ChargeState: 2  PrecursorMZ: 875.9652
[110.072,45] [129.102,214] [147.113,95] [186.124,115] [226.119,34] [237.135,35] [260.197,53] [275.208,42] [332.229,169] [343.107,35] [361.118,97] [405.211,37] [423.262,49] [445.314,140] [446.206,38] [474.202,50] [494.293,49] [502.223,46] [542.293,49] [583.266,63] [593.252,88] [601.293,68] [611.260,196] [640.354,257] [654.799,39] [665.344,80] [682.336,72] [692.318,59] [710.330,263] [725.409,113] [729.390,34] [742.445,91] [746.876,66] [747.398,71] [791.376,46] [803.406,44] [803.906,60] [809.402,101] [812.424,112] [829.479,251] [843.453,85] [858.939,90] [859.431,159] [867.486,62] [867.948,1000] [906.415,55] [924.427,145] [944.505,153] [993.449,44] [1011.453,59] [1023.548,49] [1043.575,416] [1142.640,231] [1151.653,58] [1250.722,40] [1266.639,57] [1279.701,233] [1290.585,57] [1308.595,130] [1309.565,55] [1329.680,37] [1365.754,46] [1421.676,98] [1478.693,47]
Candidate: SGNKDVKSENVVAYIK - 90%
PTMs: none | Formula: C76H127N21O26 | Calculated mass: 1749.9261 Da | Bond coverage: 7 of 15 | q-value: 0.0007 | Organism: Cellulophaga lytica | Observed mass: 1749.916 Da
Fragment matches:
- y_1, 147.11
- y_2, 260.20
- y_3, 423.26
- y_4, 494.29
- b_5, 502.22
- b_6, 601.29
- b_7, 729.39
- y_1-H2O, 129.10

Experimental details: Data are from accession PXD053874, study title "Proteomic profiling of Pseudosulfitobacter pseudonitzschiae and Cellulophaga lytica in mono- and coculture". Organisms in this study: Cellulophaga lytica and Pseudosulfitobacter pseudonitzschiae. Sample conditions: material: cells from agar colonies; medium: RMAR agar (1.2% agar). Protein digestion was performed with trypsin. Run on Orbitrap Exploris 480, fragmented with HCD.